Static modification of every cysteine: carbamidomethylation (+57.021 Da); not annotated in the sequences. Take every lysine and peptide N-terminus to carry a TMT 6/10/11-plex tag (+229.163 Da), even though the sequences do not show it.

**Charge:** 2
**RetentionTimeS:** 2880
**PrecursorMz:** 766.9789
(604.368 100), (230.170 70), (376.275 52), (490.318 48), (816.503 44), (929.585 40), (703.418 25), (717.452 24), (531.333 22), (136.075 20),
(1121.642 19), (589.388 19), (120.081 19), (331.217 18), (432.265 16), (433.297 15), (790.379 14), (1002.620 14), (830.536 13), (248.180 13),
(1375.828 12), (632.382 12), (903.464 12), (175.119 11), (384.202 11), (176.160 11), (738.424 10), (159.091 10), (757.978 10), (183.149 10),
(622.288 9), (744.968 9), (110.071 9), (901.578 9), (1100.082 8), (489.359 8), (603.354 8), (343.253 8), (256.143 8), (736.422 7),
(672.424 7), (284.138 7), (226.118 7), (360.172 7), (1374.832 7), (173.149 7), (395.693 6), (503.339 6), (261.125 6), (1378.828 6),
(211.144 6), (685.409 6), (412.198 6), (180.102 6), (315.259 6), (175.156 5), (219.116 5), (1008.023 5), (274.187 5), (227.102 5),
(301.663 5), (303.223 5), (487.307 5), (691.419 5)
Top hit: TTVTALLPMK [0.99]
Modified residues: only the fixed ones
Molecular formula: C64[13C]8H127N13[15N]2O18S
Bond coverage: 8 of 9
Species: Oceanidesulfovibrio marinus
Precursor neutral mass: 1531.943 Da
Ion assignments:
int LP-28: 183.15
int LP: 211.14
intact tag: 230.17
a1: 303.22
b1: 331.22
y1: 376.28
b2: 432.27
a3: 503.34
b3: 531.33
y3: 604.37
b4: 632.38
b5-18: 685.41
b5: 703.42
y4: 717.45
precursor-18^2: 757.98
b6: 816.50
y5: 830.54
y6: 901.58
b7: 929.59
y7: 1002.62

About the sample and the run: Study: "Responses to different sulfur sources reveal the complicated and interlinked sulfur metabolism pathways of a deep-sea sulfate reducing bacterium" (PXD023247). The origin of the sample is Oceanidesulfovibrio marinus. The sample: run type: fraction series; strain: CS1; material: cells. Proteins were digested with trypsin. The spectra come from Q Exactive Plus, and fragmentation was by HCD.